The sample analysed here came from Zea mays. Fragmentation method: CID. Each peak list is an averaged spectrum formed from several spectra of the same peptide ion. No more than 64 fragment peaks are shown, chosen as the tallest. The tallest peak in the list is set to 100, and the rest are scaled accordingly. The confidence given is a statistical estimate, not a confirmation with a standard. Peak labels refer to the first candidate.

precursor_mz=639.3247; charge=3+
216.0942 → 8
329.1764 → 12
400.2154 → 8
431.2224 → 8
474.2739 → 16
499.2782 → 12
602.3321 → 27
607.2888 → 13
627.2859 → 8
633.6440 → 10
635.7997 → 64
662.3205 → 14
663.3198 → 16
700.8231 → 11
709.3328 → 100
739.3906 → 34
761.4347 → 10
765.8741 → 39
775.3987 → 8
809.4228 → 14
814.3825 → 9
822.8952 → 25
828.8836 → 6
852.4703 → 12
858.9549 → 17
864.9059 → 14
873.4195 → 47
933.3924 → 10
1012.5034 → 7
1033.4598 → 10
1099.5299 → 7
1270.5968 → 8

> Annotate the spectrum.
216.09 [int(TN)]; 329.18 [int(TNL)]; 474.27 [y3]; 499.28 [b5]; 602.33 [y4]; 607.29 [y9²⁺]; 627.29 [y10-NH3²⁺]; 633.64 [prec-NH3³⁺]; 635.80 [y10²⁺]; 700.82 [y11-NH3²⁺]; 709.33 [y11²⁺]; 739.39 [y5]; 765.87 [y12²⁺]; 814.38 [y13-NH3²⁺]; 822.90 [y13²⁺]; 852.47 [y6]; 864.91 [y14-NH3²⁺]; 873.42 [y14²⁺]; 1012.50 [y7]; 1099.53 [y8]; 1270.60 [y10]

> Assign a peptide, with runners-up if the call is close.
1. AVTNLFGNSC(cam)LHQWLR | 0.99

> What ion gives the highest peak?
What appears at m/z 709.3328 is y11²⁺, namely the last 11 residues (FGNSCLHQWLR), charge 2+.